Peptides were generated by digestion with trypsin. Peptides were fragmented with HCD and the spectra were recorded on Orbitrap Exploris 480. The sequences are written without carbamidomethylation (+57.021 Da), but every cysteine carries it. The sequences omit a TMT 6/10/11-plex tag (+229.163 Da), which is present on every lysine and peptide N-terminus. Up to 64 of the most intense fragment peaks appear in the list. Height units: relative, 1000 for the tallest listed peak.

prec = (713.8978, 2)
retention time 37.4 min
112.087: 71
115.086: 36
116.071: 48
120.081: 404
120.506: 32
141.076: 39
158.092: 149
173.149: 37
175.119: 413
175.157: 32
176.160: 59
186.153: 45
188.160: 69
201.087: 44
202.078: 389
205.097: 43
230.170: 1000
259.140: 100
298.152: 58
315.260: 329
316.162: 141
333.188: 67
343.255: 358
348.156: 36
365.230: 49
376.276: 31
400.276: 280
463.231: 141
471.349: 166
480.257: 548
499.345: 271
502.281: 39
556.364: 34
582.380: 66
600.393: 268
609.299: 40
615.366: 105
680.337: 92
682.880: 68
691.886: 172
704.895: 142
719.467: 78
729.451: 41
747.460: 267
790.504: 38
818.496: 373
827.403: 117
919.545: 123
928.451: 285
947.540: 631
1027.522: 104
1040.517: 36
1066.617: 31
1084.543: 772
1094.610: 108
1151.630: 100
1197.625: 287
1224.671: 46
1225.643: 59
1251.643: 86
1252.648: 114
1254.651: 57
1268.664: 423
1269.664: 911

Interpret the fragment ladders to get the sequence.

In neutral form, the 2+ precursor at m/z 713.8978 has a mass of 1425.781 Da.

y series from the C-terminal end, starting value H2O + H+ (19.018):
y1 175.119: +156.101 = R
y3 333.188: +158.069 = perhaps A + S, or G + T (order unknown)
y4 480.257: +147.069 = F
y5 609.299: +129.042 = E
y6 680.337: +71.038 = A
y7 827.403: +147.066 = F
y8 928.451: +101.048 = T
y9 1027.522: +99.071 = V
y10 1084.543: +57.021 = G
Gap from the last y ion to MH+: 342.25 = L/I with the terminal +229.16

Stepping through the b ions from the N-terminus, beginning from a proton (1.007):
b1 343.255: +342.248 = L/I with the terminal +229.16
b2 400.276: +57.021 = G
b3 499.345: +99.069 = V
b4 600.393: +101.048 = T
b5 747.460: +147.067 = F
b6 818.496: +71.036 = A
b7 947.540: +129.044 = E
b8 1094.610: +147.070 = F
b9 1151.630: +57.020 = G
From the last b ion to the whole peptide (MH+ - H2O): 257.15 = perhaps R + T (order unknown)

Across the two ladders, b 1151.630 to the complement of y 175.119: 101.05 = T

The matching peptide is LGVTFAEFGTR; 1425.782 Da is its calculated mass. The steps do not tell L from I, so the letters chosen there are not shown by the ladders.

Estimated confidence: firm, 99%
Assigned peaks:
ion	m/z
y1	175.119
y3	333.188
y4	480.257
y5	609.299
y6	680.337
y7	827.403
y8	928.451
y9	1027.522
y10	1084.543
b1	343.255
b2	400.276
b3	499.345
b4	600.393
b5	747.460
b6	818.496
b7	947.540
b8	1094.610
b9	1151.630
y1-NH3	158.092
y2-NH3	259.140
y3-NH3	316.162
y4-NH3	463.231
b4-H2O	582.380
b5-H2O	729.451
a1	315.260
a3	471.349
a5	719.467
a6	790.504
a7	919.545
a8	1066.617
precursor-H2O^2	704.895
internal-AE	201.087
internal-FG	205.097
internal-FAE	348.156
imm. R-NH3	112.087
imm. F	120.081
tag ion	230.170